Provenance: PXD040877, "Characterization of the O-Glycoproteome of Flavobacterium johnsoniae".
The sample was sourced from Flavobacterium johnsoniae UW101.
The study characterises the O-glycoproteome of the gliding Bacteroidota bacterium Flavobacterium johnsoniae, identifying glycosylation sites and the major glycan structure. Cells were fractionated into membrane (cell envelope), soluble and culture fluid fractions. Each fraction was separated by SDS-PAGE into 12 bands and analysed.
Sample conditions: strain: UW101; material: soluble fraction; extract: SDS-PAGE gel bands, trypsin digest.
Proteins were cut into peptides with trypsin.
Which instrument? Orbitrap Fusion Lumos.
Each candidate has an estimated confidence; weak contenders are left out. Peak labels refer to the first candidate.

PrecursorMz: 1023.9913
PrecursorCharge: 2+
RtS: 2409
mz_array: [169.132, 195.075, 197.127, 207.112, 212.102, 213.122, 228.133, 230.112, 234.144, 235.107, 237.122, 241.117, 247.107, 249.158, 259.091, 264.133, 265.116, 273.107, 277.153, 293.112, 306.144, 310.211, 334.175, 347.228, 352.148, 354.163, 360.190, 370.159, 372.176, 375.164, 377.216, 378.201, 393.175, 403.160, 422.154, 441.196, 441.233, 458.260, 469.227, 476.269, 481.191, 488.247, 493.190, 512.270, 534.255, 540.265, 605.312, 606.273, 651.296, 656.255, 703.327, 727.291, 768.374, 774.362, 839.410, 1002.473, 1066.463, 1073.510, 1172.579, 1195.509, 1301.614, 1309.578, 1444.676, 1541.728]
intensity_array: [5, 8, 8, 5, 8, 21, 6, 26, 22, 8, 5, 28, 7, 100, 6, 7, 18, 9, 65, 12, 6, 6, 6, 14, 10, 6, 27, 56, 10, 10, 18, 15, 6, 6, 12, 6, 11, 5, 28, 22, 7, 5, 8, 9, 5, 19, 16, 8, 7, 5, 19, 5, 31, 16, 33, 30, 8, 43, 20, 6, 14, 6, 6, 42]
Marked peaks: 249.158 = a2, 277.153 = b2, 370.159 = internal-PE(+14.02)E, 1073.510 = y9, 1541.728 = y13, 839.410 = y7, 768.374 = y6, 1002.473 = y8, 469.227 = internal-PE(+14.02)EV, 241.117 = internal-PE(+14.02), 360.190 = b3-H2O, 230.112 = internal-TQ, 234.144 = y2, 476.269 = y4, 213.122 = internal-PE(+14.02)-CO, 1172.579 = y10, 540.265 = internal-PE(+14.02)EVA, 703.327 = internal-PE(+14.02)EVAY, 265.116 = internal-YT, 605.312 = y5, 378.201 = b3, 1301.614 = y11, 347.228 = y3, 422.154 = internal-YEE, 293.112 = internal-YE, 352.148 = internal-PE(+14.02)E-H2O, 372.176 = internal-E(+14.02)EV, 375.164 = internal-YTQ-H2O, 273.107 = internal-E(+14.02)E, 235.107 = internal-AY, 493.190 = internal-AYEE, 212.102 = internal-TQ-H2O, 247.107 = internal-YT-H2O, 393.175 = internal-YTQ, 306.144 = internal-AYA, 354.163 = internal-E(+14.02)EV-H2O, 259.091 = internal-EE, 334.175 = internal-VAY, 1444.676 = y12, 237.122 = internal-YT-CO, 207.112 = internal-AY-CO, 458.260 = y4-H2O, 488.247 = b4-H2O
Peptide candidates: {"LYTQPE(+14.02)EVAYAYEELSK": "highly likely, 85%", "another sequence or form": "less likely, 15%"}
Modified residues: methylation on E6; Elemental formula: C94H139N19O32; Calculated mass: 2045.9834 Da; Share of listed intensity explained: 84%; Backbone bonds with an ion: 14 of 16; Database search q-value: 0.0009; From protein: Fructose-bisphosphate aldolase (Fjoh_1463, A5FJW7); Position in protein: 192-208; Taxon: Flavobacterium johnsoniae; Residues whose order the peaks leave open: L1-Y2, S16-K17